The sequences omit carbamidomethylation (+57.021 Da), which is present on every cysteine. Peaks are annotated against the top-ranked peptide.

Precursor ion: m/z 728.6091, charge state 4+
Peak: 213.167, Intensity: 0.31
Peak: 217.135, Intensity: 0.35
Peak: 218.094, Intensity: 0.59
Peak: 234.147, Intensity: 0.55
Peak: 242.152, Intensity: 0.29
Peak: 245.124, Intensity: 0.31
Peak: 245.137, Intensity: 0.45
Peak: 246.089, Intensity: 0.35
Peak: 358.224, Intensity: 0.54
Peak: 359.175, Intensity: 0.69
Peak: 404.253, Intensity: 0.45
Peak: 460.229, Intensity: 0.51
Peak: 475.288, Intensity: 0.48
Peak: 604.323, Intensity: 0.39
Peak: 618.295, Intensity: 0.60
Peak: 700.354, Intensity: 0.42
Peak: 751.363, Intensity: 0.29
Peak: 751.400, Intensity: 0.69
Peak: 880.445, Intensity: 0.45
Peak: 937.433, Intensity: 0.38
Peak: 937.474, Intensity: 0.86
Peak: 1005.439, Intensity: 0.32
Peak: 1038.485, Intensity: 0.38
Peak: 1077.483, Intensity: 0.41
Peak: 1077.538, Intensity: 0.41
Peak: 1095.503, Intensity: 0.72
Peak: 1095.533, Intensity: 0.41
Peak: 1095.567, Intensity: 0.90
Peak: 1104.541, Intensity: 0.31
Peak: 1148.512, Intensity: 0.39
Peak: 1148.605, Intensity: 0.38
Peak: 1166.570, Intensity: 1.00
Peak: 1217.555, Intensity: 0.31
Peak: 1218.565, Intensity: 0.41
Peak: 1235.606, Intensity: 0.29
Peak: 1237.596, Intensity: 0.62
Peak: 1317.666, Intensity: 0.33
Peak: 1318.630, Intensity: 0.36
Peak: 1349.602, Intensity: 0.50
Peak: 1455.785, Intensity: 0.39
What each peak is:
y2 +SK 234.147
y4 +GI 404.253
y5 +A 475.288
y6 +E 604.323
y7 +F 751.400
y8 +E 880.445
y9 +G 937.474
y11 +GT 1095.533
y12 +A 1166.570
y13 +A 1237.596
b2 +NM 246.089
b3 +I 359.175
b4 +T 460.229
b6 +GT 618.295
b13 1349.602
y11-H2O 1077.538
a2 218.094
int VAA 242.152
Possible identities:
#1 NMITGTSQADCAVLIVAAGTGEFEAGISK - 0.99
Modifications: only the fixed ones
Monoisotopic mass: 2910.4103 Da
Precursor error: -1.0 ppm
Share of listed intensity explained: 52%
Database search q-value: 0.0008
Measured neutral mass: 2910.407 Da
Order not shown by the fragments: N1-M2, G5-T6, S7-V13, L14-V16, G19-T20, G26-I27, S28-K29

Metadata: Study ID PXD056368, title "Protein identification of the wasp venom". For digestion, trypsin was used. Instrument | TripleTOF 5600+.